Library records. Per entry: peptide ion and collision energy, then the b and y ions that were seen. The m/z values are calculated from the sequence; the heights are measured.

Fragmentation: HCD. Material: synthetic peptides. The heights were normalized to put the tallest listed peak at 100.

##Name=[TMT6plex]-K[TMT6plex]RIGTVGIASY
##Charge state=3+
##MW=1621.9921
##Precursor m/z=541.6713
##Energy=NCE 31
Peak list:
(677.950,100) (b9 2+)
(642.432,76) (b8 2+)
(585.890,48) (b7 2+)
(721.466,44) (b10 2+)
(182.081,34) (y1)
(269.113,32) (y2)
(557.379,3) (b6 2+)
(340.150,2) (y3)
(1170.772,2) (b7)
(507.845,1) (b5 2+)

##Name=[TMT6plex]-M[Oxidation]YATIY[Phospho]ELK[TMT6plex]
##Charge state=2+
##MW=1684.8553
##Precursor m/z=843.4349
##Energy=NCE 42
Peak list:
(376.276,100) (y1)
(489.360,59) (y2)
(377.206,28) (b1)
(618.402,28) (y3)
(861.432,25) (y4)
(974.516,21) (y5)
(1075.564,13) (y6)
(611.306,9) (b3)
(712.354,8) (b4)
(1146.601,8) (y7)
(540.269,7) (b2)
(1309.664,5) (y8)
(825.438,4) (b5)

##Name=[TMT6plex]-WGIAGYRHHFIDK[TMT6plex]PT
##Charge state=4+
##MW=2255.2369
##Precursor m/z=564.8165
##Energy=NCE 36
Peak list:
(654.352,100) (b9 2+)
(585.822,83) (b8 2+)
(217.118,53) (y2)
(680.716,34) (b13 3+)
(689.403,34) (y4)
(517.293,32) (b7 2+)
(561.630,32) (b12 3+)
(574.376,31) (y3)
(473.271,29) (b2)
(802.487,23) (y5)
(841.941,23) (b12 2+)
(436.570,22) (b9 3+)
(727.886,14) (b10 2+)
(485.593,13) (b10 3+)
(416.250,5) (b1)
(800.433,5) (y11 2+)
(835.952,5) (y12 2+)
(120.066,4) (y1)
(949.556,4) (y6)
(1033.578,4) (b7)
(523.288,3) (b11 3+)
(345.205,2) (y4 2+)
(543.811,2) (y7 2+)
(595.332,2) (y13 3+)
(657.392,2) (b4)
(877.477,2) (b6)
(921.005,2) (y14 2+)

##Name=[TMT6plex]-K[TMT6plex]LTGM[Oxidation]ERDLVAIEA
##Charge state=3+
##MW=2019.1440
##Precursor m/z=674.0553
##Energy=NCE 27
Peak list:
(844.992,100) (b11 2+)
(901.534,81) (b12 2+)
(809.474,33) (b10 2+)
(219.098,30) (y2)
(401.284,15) (b3 2+)
(332.182,11) (y3)
(350.760,11) (b2 2+)
(703.397,11) (b8 2+)
(966.055,11) (b13 2+)
(294.218,7) (b1 2+)
(615.371,7) (y6)
(759.939,7) (b9 2+)
(403.219,4) (y4)
(567.833,4) (b6 2+)

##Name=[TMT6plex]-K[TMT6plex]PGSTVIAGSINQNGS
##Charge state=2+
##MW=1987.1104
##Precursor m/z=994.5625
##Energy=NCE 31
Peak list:
(587.428,100) (b1)
(856.509,81) (b13 2+)
(678.916,74) (b10 2+)
(792.480,68) (b12 2+)
(913.530,43) (b14 2+)
(606.889,37) (b8 2+)
(1141.734,36) (b7)
(1212.772,32) (b8)
(1028.651,28) (b6)
(735.458,23) (b11 2+)
(1356.825,19) (b10)
(519.216,16) (y5)
(635.400,16) (b9 2+)
(405.173,15) (y4)
(929.582,15) (b5)
(942.041,13) (b15 2+)
(1269.793,11) (b9)

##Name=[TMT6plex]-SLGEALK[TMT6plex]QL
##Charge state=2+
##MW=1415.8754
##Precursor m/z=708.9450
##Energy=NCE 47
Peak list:
(317.202,100) (b1)
(616.350,74) (b4)
(687.387,51) (b5)
(487.308,31) (b3)
(430.286,27) (b2)
(800.472,16) (b6)
(617.418,11) (y3)
(579.368,5) (b7 2+)
(730.502,5) (y4)
(987.604,5) (y7)
(132.102,3) (y1)
(260.160,3) (y2)
(494.305,2) (y7 2+)
(643.398,2) (b8 2+)
(1100.688,2) (y8)

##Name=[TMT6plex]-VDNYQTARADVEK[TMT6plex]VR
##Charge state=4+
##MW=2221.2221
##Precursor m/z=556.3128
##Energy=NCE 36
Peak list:
(430.282,100) (y5 2+)
(682.344,58) (b10 2+)
(558.308,44) (b3)
(175.119,36) (y1)
(444.266,28) (b2)
(593.662,28) (y13 3+)
(683.377,27) (b14 3+)
(650.355,21) (b13 3+)
(316.226,17) (y3 2+)
(523.314,12) (y7 2+)
(721.372,11) (b4)
(632.004,8) (y14 3+)
(947.503,8) (y14 2+)
(329.239,7) (b1)
(796.399,5) (b12 2+)
(487.795,4) (y6 2+)
(589.312,4) (b8 2+)
(687.407,3) (y10 2+)
(849.430,3) (b5)
(274.187,2) (y2)
(380.748,2) (y4 2+)
(424.924,2) (y9 3+)
(731.878,2) (b11 2+)
(751.436,2) (y11 2+)
(889.989,2) (y13 2+)
(458.607,1) (y10 3+)
(501.293,1) (y11 3+)
(832.968,1) (y12 2+)
(950.478,1) (b6)

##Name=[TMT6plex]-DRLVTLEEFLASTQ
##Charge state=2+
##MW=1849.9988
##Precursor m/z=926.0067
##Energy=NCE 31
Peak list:
(723.414,100) (b10 2+)
(666.872,90) (b9 2+)
(758.932,90) (b11 2+)
(593.337,43) (b8 2+)
(147.076,40) (y1)
(248.124,39) (y2)
(802.448,39) (b12 2+)
(1332.736,16) (b9)
(1185.668,15) (b8)
(1516.857,14) (b11)
(1445.820,12) (b10)
(528.816,10) (b7 2+)
(852.972,10) (b13 2+)
(335.156,9) (y3)
(1056.625,9) (b7)
(713.451,7) (b4)
(345.197,6) (b1)
(406.193,6) (y4)
(1603.889,6) (b12)
(927.582,5) (b6)
(501.298,3) (b2)
(519.277,3) (y5)
(814.498,3) (b5)
(614.382,2) (b3)
(1506.816,2) (y13)
(1704.937,2) (b13)
(795.388,1) (y7)

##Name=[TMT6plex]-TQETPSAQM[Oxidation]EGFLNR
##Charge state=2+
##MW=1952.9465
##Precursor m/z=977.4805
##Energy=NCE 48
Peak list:
(331.218,100) (b1)
(175.119,91) (y1)
(588.319,78) (b3)
(459.276,73) (b2)
(689.367,53) (b4)
(606.336,40) (y5)
(289.162,19) (y2)
(402.246,14) (y3)
(873.452,13) (b6)
(735.378,8) (y6)
(944.489,7) (b7)
(549.314,6) (y4)
(1072.547,4) (b8)
(786.419,2) (b5)

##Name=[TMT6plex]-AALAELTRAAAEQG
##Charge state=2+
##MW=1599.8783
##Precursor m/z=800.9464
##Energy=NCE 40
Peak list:
(372.244,100) (b2)
(301.207,88) (b1)
(685.408,78) (b5)
(485.328,58) (b3)
(556.366,49) (b4)
(798.492,31) (b6)
(916.485,25) (y9)
(1116.564,24) (y11)
(1229.648,23) (y12)
(1300.686,23) (y13)
(899.540,20) (b7)
(1045.527,20) (y10)
(803.401,16) (y8)
(702.353,10) (y7)

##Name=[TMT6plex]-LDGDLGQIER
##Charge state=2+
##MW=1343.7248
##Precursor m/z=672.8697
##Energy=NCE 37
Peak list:
(715.410,100) (y6)
(630.330,88) (b4)
(175.119,59) (y1)
(887.458,57) (y8)
(928.494,49) (b7)
(458.281,40) (b2)
(800.435,25) (b6)
(1002.485,24) (y9)
(743.414,22) (b5)
(343.254,18) (b1)
(1170.620,15) (b9)
(602.326,9) (y5)
(1041.578,9) (b8)
(304.162,6) (y2)
(417.246,4) (y3)
(515.303,4) (b3)
(830.437,3) (y7)
(545.304,1) (y4)